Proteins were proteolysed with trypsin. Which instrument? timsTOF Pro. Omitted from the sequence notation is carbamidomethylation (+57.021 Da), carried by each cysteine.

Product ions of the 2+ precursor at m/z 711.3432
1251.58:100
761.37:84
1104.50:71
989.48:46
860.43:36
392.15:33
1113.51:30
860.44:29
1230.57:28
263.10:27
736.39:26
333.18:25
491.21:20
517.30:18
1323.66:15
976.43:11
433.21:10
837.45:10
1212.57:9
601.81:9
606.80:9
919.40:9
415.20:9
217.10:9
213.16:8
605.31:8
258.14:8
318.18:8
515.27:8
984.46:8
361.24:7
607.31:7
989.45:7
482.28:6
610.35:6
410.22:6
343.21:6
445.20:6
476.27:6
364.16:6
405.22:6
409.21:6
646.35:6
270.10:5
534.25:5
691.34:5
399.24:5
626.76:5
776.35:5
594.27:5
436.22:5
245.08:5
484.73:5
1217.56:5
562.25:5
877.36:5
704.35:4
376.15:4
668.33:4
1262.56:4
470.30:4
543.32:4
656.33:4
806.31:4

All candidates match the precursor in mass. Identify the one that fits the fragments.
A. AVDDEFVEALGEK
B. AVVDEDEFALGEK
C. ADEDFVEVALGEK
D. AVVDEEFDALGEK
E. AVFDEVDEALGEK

E, which is AVFDEVDEALGEK.

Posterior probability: 0.99
Assignments:
DE internal	245.08
y2-H2O	258.14
FD internal	263.10
b3	318.18
y3	333.18
FDE internal	392.15
a4	405.22
b4-H2O	415.20
b4	433.21
y5	517.30
a5	534.25
b5	562.25
y6	646.35
y7	761.37
b7	776.35
y8	860.44
b9	976.43
y9	989.48
y10	1104.50
y11	1251.58